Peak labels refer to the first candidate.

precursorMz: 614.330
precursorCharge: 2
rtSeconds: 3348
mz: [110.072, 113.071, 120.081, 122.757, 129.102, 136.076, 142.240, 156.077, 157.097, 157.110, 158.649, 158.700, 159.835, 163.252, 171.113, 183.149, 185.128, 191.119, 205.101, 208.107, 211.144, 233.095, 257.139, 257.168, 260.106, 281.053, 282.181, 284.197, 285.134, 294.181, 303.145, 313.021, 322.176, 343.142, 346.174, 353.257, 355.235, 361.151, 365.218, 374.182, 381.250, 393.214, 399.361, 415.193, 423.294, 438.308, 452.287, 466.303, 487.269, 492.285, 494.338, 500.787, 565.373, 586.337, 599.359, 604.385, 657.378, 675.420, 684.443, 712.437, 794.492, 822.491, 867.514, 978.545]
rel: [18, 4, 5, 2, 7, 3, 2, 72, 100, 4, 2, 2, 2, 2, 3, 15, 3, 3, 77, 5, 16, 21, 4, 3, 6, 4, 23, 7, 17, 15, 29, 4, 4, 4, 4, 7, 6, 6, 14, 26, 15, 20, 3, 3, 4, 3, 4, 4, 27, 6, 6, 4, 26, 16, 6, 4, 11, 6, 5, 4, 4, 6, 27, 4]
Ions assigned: 156.077 = y1+ +H, 303.145 = y2+ +F, 374.182 = y3+ +A, 487.269 = y4+ +L, 586.337 = y5+ +V, 657.378 = y6+ +A, 867.514 = y8+ +PL, 233.095 = b2+ +TM, 361.151 = b3+ +Q, 285.134 = y2-H2O+, 978.545 = y9-NH3+, 343.142 = b3-H2O+, 205.101 = a2+, 171.113 = internal AV, 183.149 = internal PL-CO, 185.128 = internal LA, 211.144 = internal PL, 260.106 = internal MQ, 282.181 = internal PLA, 284.197 = internal LAV, 355.235 = internal AVLA, 381.250 = internal PLAV, 565.373 = internal PLAVLA, 110.072 = immonium H, 120.081 = immonium F
Top candidate: TMQPLAVLAFH
Confidence: 0.99
Calculated monoisotopic mass: 1226.6482 Da
Intensity explained: 62%
Bond coverage: 8 of 10
Species: Homo sapiens

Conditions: Species of origin: Homo sapiens. The fragments were produced by HCD.